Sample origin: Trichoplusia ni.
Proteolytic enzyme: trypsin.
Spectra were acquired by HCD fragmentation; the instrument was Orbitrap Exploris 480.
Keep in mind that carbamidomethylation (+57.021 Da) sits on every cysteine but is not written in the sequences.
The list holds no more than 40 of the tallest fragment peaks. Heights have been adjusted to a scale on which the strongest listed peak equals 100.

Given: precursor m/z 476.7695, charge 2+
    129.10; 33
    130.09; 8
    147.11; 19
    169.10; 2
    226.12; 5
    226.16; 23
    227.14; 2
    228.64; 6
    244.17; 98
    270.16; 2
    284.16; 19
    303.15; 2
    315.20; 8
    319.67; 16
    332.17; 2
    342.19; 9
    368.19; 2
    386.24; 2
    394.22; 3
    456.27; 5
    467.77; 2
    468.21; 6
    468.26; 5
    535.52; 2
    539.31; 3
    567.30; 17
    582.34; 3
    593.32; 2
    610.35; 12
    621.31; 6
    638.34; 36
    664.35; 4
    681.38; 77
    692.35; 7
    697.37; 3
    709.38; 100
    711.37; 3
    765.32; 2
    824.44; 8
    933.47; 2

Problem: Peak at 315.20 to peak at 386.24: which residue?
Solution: Gap of 71.04 observed, consistent with residue mass 71.04 for alanine (A).

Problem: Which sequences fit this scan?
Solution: {"RANPQAAPK": 0.99}

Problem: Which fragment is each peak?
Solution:
129.10,y1-H2O
130.09,y1-NH3
147.11,y1
169.10,int AP
226.12,int PQ
226.16,y2-H2O
227.14,y2-NH3
244.17,y2
284.16,b5++
315.20,y3
319.67,b6++
342.19,b3
368.19,int PQAA
386.24,y4
467.77,precursor-H2O++
468.26,precursor-NH3++
539.31,a5
567.30,b5
610.35,a6
621.31,b6-NH3
638.34,b6
681.38,a7
692.35,b7-NH3
709.38,b7

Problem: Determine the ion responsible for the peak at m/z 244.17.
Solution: m/z 244.17 is due to y2, that is, the last 2 residues (PK), charge 1+.

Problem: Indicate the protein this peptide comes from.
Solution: Fatty acid synthase (LOC113498344, A0A7E5W0P0), residues 1112 to 1120.

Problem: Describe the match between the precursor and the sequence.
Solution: Calculated m/z 476.7698 implies an error of -0.6 ppm.

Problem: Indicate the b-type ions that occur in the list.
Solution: b3, b5, b6 and b7.